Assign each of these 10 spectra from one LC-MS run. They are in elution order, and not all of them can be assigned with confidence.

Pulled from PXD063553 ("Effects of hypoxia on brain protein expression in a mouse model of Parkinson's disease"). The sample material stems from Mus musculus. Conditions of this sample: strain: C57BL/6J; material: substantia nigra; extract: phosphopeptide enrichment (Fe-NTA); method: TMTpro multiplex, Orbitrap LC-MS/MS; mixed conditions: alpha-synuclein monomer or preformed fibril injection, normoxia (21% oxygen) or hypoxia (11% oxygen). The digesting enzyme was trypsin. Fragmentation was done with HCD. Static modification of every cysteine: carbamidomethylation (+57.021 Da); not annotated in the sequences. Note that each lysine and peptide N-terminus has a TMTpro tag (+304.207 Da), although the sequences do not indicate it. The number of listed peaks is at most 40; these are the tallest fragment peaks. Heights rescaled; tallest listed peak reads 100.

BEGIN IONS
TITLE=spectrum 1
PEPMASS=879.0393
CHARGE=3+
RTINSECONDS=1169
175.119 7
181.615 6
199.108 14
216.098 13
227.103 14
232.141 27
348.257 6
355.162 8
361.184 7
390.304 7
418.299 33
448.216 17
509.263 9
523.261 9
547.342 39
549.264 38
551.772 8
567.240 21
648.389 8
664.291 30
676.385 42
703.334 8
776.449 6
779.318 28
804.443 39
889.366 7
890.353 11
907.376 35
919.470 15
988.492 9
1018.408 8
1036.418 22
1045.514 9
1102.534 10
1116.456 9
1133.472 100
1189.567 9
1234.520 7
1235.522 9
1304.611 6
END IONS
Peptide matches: {"LEEQDS(ph)GGSNTPEQDDTSEGR": "very high, 99%"}
Chemical formula: C94[13C]7H161N28[15N]2O50P
Calculated mass: 2634.0891 Da
Precursor error: +2.6 ppm
Organism: Mus musculus
Observed mass: 2634.096 Da
Identified fragments:
175.119: y1
199.108: int(TP)
216.098: y4-NH3²⁺
227.103: int(PE)
232.141: y2
355.162: int(PEQ)
361.184: y3
390.304: a1
418.299: b1
448.216: y4
547.342: b2
549.264: y5
567.240: y10²⁺
648.389: a3
664.291: y6
676.385: b3
776.449: a4
779.318: y7
804.443: b4
889.366: y8-H2O
890.353: y8-NH3
907.376: y8
919.470: b5
988.492: b6-H3PO4
1018.408: y9-H2O
1036.418: y9
1045.514: b7-H3PO4
1102.534: b8-H3PO4
1116.456: y10-NH3
1133.472: y10
1189.567: b9-H3PO4
1234.520: y11
1235.522: y11 iso1

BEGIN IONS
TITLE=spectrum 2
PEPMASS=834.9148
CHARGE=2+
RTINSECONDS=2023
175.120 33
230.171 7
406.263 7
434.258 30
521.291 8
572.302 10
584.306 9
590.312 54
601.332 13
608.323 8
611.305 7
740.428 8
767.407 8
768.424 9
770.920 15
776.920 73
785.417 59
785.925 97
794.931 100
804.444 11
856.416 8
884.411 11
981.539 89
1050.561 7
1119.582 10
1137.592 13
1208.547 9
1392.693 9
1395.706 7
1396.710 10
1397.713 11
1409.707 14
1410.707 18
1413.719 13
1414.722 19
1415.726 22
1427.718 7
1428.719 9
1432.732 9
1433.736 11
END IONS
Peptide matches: {"ESS(ph)PVPSPTLDR": "very high, 99%"}
Chemical formula: C62[13C]7H115N16[15N]2O27P
Calculated mass: 1667.8092 Da
Precursor error: +3.5 ppm
Organism: Mus musculus
Observed mass: 1667.815 Da
Identified fragments:
175.120: y1
406.263: a1
434.258: b1
521.291: b2
584.306: y5-NH3
590.312: b3-H3PO4
601.332: y5
611.305: int(PSPTLD)
767.407: y7-H2O
785.417: y7
785.925: precursor-H3PO4²⁺
856.416: a5
884.411: b5
981.539: y9
1050.561: y10-H3PO4
1137.592: y11-H3PO4

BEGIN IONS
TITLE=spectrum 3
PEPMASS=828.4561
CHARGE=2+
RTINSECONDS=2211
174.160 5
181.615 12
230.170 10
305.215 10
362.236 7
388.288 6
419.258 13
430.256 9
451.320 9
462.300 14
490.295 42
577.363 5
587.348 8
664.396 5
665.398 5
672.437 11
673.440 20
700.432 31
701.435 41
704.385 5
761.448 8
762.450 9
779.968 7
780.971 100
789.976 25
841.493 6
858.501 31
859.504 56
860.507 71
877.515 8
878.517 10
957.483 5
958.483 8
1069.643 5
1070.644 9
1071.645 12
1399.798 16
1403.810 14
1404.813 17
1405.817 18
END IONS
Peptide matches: {"GGAPLPPSGS(ph)K": "moderate, 70%", "GGAPLPPS(ph)GSK": "very low, 30%"}
Organism: Mus musculus
Observed mass: 1654.898 Da
Identified fragments, assuming the first:
305.215: tag ion
362.236: b1
419.258: b2
451.320: y1
462.300: a3
490.295: b3
577.363: y3-H3PO4
587.348: b4
664.396: y4-H3PO4
672.437: a5
700.432: b5
761.448: y5-H3PO4
858.501: y6-H3PO4

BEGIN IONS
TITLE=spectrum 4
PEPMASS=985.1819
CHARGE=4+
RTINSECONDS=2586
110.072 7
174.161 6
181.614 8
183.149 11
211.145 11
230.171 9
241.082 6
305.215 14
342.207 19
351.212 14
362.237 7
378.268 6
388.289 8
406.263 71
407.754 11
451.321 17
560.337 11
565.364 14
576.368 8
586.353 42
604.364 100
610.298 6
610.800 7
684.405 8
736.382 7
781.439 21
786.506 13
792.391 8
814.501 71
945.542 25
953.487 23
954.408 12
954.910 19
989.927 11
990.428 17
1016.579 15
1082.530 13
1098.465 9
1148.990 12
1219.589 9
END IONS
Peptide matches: {"TPTPLMANDS(ph)TETSEAGEEEEDHEGDSENK": "low, 40%", "TPTPLMANDSTETS(ph)EAGEEEEDHEGDSENK": "very low, 25%", "TPTPLMANDST(ph)ETSEAGEEEEDHEGDSENK": "very low, 10%", "TPTPLMANDSTET(ph)SEAGEEEEDHEGDSENK": "very low, 10%"}
Observed mass: 3936.698 Da
Identified fragments, assuming the first:
110.072: Imm-H
183.149: int(PL-CO)
211.145: int(PL)
305.215: tag ion
378.268: a1
406.263: b1
451.321: y1
565.364: y2
576.368: a3
586.353: b3-H2O
604.364: b3
610.298: y8²⁺
610.800: y8²⁺ iso1
781.439: y4
786.506: a5
814.501: b5
945.542: b6
953.487: y6
954.408: y14²⁺
954.910: y14²⁺ iso1
989.927: y15²⁺
990.428: y15²⁺ iso1
1016.579: b7
1082.530: y7
1219.589: y8

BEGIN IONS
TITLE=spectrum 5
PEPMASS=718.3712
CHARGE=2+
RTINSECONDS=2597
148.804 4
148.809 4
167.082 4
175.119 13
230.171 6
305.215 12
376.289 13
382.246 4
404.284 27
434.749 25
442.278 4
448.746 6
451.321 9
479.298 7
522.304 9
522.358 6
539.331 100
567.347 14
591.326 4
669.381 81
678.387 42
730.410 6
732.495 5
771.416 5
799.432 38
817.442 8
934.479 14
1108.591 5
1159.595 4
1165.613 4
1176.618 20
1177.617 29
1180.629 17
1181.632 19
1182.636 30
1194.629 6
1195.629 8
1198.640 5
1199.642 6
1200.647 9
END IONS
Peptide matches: {"VYYS(ph)PPVAR": "very high, 99%"}
Chemical formula: C58[13C]7H100N13[15N]2O19P
Calculated mass: 1434.7233 Da
Precursor error: +3.2 ppm
Organism: Mus musculus
Observed mass: 1434.728 Da
Identified fragments:
175.119: y1
305.215: tag ion
376.289: a1
404.284: b1
442.278: y4
522.304: y5-NH3
539.331: y5
567.347: b2
669.381: precursor-H3PO4²⁺
730.410: b3
771.416: y7-H3PO4
799.432: b4-H3PO4
934.479: y8-H3PO4

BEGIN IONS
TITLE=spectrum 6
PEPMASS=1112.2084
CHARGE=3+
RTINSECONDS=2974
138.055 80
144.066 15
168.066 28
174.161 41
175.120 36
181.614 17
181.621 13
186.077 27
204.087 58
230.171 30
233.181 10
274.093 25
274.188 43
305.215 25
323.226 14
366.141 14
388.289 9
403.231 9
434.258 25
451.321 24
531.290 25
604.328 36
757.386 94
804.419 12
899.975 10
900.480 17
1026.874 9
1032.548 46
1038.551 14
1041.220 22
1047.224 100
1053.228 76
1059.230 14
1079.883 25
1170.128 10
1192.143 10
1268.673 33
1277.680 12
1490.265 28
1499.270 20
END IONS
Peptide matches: {"ETS(ph)PTRGEPVPAWEGKS(ph)PEQEVR": "moderate, 80%", "ET(ph)SPTRGEPVPAWEGKS(ph)PEQEVR": "very low, 10%", "something else": "very low, 10%"}
Organism: Mus musculus
Observed mass: 3333.603 Da
Identified fragments, assuming the first:
175.120: y1
274.188: y2
305.215: tag ion
403.231: y3
434.258: b1
531.290: y4
604.328: b3-H3PO4
757.386: y6
899.975: y13-H3PO4²⁺
900.480: y13-H3PO4²⁺ iso1

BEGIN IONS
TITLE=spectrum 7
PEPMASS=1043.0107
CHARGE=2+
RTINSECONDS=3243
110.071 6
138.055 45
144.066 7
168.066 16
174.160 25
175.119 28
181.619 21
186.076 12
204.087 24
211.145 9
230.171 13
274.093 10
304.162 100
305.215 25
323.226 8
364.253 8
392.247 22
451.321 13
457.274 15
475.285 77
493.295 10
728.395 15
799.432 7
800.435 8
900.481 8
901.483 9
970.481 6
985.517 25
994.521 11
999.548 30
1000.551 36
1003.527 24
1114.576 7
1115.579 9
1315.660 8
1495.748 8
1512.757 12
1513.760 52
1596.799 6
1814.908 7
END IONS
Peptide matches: {"ST(ph)PTAEDVTAPLVDER": "moderate, 80%", "STPT(ph)AEDVTAPLVDER": "very low, 15%"}
Organism: Mus musculus
Observed mass: 2084.007 Da
Identified fragments, assuming the first:
175.119: y1
211.145: int(PL)
304.162: y2
305.215: tag ion
364.253: a1
392.247: b1
475.285: b2-H3PO4
728.395: y6
799.432: y7
900.481: y8
901.483: y8 iso1
999.548: y9
1000.551: y9 iso1
1114.576: y10
1115.579: y10 iso1
1512.757: y14

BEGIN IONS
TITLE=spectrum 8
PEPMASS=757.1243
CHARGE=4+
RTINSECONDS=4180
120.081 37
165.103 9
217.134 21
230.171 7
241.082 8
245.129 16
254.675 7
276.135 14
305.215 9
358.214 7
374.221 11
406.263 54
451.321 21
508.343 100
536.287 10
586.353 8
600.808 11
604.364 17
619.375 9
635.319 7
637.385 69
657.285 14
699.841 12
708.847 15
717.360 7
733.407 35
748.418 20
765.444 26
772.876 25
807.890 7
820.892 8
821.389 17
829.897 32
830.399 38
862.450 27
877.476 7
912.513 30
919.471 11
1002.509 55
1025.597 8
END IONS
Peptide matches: {"TPTEEGT(ph)PTSEQNPFLFQEGK": "high, 95%"}
Chemical formula: C118[13C]14H204N27[15N]4O47P
Calculated mass: 3024.4615 Da
Precursor error: +2.2 ppm
Organism: Mus musculus
Observed mass: 3024.468 Da
Identified fragments:
120.081: Imm-F
217.134: int(PF-CO)
245.129: int(PF)
254.675: y2²⁺
276.135: int(FQ)
305.215: tag ion
358.214: int(PFL)
374.221: y4-H2O²⁺
406.263: b1
451.321: y1
508.343: y2
536.287: int(FLFQ)
586.353: b3-H2O
604.364: b3
619.375: y3-H2O
637.385: y3
657.285: int(PTSEQN)
733.407: b4
748.418: y4-NH3
765.444: y4
862.450: b5
912.513: y5
919.471: b6
1002.509: b7-H3PO4
1025.597: y6

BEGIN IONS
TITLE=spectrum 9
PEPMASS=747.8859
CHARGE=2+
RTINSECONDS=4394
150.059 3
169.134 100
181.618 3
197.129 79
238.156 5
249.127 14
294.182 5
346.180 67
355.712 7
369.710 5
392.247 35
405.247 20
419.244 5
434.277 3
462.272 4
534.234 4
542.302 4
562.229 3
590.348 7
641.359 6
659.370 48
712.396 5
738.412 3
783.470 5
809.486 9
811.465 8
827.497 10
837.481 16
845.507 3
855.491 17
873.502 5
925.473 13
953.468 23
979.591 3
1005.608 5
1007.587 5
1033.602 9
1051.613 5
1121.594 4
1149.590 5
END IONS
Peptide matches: {"SPTS(ph)PVPVPVM": "very high, 99%"}
Chemical formula: C58[13C]7H109N12[15N]2O21PS
Calculated mass: 1493.7526 Da
Precursor error: +3.1 ppm
Organism: Mus musculus
Observed mass: 1493.757 Da
Identified fragments:
150.059: y1
169.134: int(PV-CO)
197.129: int(PV)
249.127: y2
294.182: int(PVP)
346.180: y3
392.247: b1
542.302: y5
562.229: int(PTS(ph)PV)
590.348: b3
659.370: b4-H3PO4
855.491: b6-H3PO4
925.473: a6
953.468: b6
1051.613: b8-H3PO4
1121.594: a8
1149.590: b8

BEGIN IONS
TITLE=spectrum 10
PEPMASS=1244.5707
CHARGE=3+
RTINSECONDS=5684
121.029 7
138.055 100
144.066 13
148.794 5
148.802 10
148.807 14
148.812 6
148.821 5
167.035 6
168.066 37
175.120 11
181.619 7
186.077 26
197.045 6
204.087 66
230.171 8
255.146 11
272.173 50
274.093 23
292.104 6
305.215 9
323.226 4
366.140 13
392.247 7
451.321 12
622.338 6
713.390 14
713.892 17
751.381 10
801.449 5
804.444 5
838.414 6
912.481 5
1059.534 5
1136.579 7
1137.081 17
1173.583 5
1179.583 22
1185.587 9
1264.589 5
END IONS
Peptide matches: {"STEESLS(ph)EDAFTESELS(ph)PIREELLSSEPR": "moderate, 75%", "STEES(ph)LSEDAFTESELS(ph)PIREELLSSEPR": "very low, 10%", "something else": "very low, 15%"}
Organism: Mus musculus
Observed mass: 3730.690 Da
Identified fragments, assuming the first:
175.120: y1
255.146: y2-NH3
272.173: y2
305.215: tag ion
392.247: b1
622.338: b3
713.390: y12²⁺
713.892: y12²⁺ iso1
751.381: b4
801.449: y7
804.444: y14-H3PO4²⁺
838.414: b5
912.481: y8-H2O
1059.534: y9
1136.579: y20-H3PO4²⁺
1137.081: y20-H3PO4²⁺ iso1
1264.589: b9-H3PO4